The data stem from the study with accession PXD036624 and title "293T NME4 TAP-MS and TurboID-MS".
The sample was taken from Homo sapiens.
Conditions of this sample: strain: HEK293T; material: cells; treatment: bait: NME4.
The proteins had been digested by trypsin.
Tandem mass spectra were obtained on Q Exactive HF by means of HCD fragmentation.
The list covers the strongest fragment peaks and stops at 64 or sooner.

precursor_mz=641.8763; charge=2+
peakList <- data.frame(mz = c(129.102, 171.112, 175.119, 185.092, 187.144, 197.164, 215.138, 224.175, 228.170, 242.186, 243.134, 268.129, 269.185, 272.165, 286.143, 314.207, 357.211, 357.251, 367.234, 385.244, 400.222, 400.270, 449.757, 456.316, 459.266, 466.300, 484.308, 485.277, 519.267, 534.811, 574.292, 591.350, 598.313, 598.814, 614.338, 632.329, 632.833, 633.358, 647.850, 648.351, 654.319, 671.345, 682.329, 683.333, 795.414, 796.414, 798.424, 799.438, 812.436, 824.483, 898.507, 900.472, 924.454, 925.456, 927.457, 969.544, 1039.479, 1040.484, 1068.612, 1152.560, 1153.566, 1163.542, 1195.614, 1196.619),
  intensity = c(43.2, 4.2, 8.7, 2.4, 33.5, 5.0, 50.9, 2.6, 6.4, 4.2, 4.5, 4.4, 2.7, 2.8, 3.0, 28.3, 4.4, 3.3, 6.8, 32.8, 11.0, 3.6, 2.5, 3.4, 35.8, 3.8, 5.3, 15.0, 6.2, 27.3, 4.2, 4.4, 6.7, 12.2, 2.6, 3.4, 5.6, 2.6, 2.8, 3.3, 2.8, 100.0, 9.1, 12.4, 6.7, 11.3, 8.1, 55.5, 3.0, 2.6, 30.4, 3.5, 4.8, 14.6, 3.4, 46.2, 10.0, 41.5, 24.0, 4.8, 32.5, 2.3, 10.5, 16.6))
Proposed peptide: TLVAVKPDGVQR
Est. probability: 99%
Mods: none; Elemental formula: C56H99N17O17; Precursor mass error: -1.9 ppm; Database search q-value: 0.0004; Source protein: Nucleoside diphosphate kinase, mitochondrial (NME4, O00746); Residues: 40-51; Order taken from the database: G9-Q11
Explained peaks: 175.119 [y1] | 459.266 [y4] | 574.292 [y5] | 671.345 [y6] | 799.438 [y7] | 400.222 [y7^2+] | 898.507 [y8] | 449.757 [y8^2+] | 969.544 [y9] | 485.277 [y9^2+] | 1068.612 [y10] | 534.811 [y10^2+] | 591.350 [y11^2+] | 215.138 [b2] | 314.207 [b3] | 385.244 [b4] | 484.308 [b5] | 824.483 [b8] | 654.319 [y6-NH3] | 367.234 [b4-H2O] | 466.300 [b5-H2O] | 187.144 [a2] | 357.251 [a4] | 456.316 [a5] | 633.358 [p-NH3^2+] | 171.112 [VA internal] | 228.170 [VK internal]